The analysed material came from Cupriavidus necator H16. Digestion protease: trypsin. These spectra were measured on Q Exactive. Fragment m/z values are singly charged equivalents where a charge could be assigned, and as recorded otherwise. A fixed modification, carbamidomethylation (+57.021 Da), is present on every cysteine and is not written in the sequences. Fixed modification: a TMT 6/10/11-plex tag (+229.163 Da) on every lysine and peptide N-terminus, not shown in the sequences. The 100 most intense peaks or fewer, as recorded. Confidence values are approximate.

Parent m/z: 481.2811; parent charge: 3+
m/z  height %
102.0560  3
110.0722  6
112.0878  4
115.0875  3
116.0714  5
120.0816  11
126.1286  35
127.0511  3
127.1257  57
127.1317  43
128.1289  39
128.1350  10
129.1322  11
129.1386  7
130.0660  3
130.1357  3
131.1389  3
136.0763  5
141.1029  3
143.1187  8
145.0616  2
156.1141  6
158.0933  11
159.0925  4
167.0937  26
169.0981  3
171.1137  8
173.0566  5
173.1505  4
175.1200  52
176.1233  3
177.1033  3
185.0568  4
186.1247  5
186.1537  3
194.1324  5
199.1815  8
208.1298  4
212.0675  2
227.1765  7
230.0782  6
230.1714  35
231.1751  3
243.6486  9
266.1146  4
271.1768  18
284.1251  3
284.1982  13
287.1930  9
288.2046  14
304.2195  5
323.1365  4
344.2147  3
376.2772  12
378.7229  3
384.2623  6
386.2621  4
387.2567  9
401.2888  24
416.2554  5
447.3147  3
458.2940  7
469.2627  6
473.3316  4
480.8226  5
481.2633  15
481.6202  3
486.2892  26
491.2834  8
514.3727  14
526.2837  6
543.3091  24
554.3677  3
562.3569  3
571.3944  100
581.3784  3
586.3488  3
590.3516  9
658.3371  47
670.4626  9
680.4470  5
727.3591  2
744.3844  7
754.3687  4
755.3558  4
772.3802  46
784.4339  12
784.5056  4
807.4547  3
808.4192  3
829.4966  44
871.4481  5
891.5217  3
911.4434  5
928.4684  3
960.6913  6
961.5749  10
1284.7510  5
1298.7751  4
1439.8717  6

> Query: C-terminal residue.
Arginine, R.

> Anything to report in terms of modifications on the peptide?
Modifications to report: none.

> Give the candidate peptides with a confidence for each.
1. GQAGDNVGLLLR, very strong

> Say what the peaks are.
112.0878  imm(R-NH3)
126.1286  reporter ion
127.1257  reporter ion
127.1317  reporter ion
128.1289  reporter ion
128.1350  reporter ion
129.1322  reporter ion
129.1386  reporter ion
130.1357  reporter ion
131.1389  reporter ion
143.1187  int(GL-CO)
145.0616  int(GD-CO)
158.0933  y1-NH3
171.1137  int(GL)
173.0566  int(GD)
175.1200  y1
176.1233  y1 M+1
199.1815  int(LL-CO)
227.1765  int(LL)
230.0782  int(DN)
230.1714  cleaved tag
231.1751  cleaved tag M+1
271.1768  y2-NH3
284.1982  int(GLL)
287.1930  b1
288.2046  y2
384.2623  y3-NH3
387.2567  a2
401.2888  y3
458.2940  a3
469.2627  b3-NH3
486.2892  b3
514.3727  y4
526.2837  b4-NH3
543.3091  b4
554.3677  y5-NH3
571.3944  y5
658.3371  b5
670.4626  y6
744.3844  a6
754.3687  b6-H2O
755.3558  b6-NH3
772.3802  b6
784.5056  y7
871.4481  b7
911.4434  b8-NH3
928.4684  b8

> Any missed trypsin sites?
No site was missed.

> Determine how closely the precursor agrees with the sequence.
Calculation gives m/z 481.2823, hence an error of -2.6 ppm.

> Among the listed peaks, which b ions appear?
b1, b3, b4, b5, b6, b7 and b8.